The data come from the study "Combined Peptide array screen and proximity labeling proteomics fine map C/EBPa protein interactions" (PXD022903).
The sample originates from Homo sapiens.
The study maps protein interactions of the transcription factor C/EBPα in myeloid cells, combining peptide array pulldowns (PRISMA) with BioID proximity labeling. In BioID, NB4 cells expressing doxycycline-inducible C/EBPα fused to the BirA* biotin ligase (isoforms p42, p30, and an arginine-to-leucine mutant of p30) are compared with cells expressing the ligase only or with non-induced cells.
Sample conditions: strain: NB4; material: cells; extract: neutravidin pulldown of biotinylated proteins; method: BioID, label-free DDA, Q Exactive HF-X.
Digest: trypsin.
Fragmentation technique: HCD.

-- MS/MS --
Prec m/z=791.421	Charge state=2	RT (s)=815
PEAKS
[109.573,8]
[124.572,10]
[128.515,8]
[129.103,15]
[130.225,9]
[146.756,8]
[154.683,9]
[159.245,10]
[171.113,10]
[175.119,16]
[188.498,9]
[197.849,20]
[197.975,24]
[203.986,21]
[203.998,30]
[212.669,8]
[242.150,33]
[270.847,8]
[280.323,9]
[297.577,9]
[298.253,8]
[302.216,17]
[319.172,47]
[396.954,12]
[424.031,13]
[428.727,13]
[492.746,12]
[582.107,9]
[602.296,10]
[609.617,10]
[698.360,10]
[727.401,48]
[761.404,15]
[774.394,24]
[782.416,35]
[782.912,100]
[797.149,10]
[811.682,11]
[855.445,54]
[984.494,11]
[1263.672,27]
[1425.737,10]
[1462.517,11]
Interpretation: AVAVKEEPRGPEGSR
Assignment confidence: near certain, 99%
Next best: nothing close
Elemental formula: C66H112N22O23
Matched intensity: 51%
Protein match: CCAAT/enhancer-binding protein epsilon (CEBPE, Q15744)
Position in protein: 117-131
Taxon: Homo sapiens
Residues whose order the peaks leave open: A1-V2, V4-E6, P8-R9, G10-E12, G13-S14
Peak annotations: 175.119 y1+, 319.172 y3+, 602.296 y6+, 855.445 y8+, 984.494 y9+, 492.746 y9++, 171.113 b2+, 242.150 b3+, 727.401 b7+, 1263.672 b12+, 782.416 precursor-H2O++, 782.912 precursor-NH3++